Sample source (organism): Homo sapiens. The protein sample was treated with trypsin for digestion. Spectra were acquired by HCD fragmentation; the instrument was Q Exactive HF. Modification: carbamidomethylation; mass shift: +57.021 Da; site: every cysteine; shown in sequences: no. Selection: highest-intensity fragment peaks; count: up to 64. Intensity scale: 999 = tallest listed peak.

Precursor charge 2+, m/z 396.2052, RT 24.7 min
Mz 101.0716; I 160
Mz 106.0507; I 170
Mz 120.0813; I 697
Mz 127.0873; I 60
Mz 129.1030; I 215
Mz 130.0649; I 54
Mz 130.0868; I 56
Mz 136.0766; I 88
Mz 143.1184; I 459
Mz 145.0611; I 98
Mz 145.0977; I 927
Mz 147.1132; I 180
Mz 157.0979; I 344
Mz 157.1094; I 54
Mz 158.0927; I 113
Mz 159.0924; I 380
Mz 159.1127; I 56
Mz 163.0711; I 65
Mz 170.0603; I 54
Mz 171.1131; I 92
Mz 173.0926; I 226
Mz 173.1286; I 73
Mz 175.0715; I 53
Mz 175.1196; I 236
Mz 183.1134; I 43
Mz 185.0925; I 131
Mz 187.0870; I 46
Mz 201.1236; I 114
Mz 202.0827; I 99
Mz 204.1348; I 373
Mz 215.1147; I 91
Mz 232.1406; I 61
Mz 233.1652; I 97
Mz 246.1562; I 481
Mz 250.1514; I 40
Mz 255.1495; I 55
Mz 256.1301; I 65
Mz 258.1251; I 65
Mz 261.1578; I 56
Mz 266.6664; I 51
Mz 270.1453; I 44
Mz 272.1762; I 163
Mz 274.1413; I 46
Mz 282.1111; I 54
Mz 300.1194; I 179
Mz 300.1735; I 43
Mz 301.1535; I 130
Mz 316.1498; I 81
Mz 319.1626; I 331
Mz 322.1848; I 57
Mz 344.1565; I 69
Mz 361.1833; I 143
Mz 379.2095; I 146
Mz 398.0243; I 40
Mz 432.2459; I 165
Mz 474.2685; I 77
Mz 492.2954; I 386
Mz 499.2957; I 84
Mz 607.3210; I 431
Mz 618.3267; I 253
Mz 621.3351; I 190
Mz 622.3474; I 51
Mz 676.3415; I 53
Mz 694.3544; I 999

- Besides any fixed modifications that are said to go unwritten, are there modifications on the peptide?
  None to report.

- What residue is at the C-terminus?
  R, arginine.

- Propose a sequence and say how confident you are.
  PSDIFGR
Probability correct: 99%

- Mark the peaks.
  y6	694.3544
Imm-F	120.0813
y5	607.3210
y4	492.2954
a2	157.0979
y1	175.1196
b3	300.1194
y3	379.2095
b2	185.0925
y1-NH3	158.0927
y2-NH3	215.1147
int(SDI)	316.1498
y2	232.1406
y1-H2O	157.1094
b3-H2O	282.1111
y6-H2O	676.3415

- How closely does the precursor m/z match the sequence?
  Referenced to the computed m/z of 396.2060, the error is -1.9 ppm.

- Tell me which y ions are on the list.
  y1, y2, y3, y4, y5 and y6.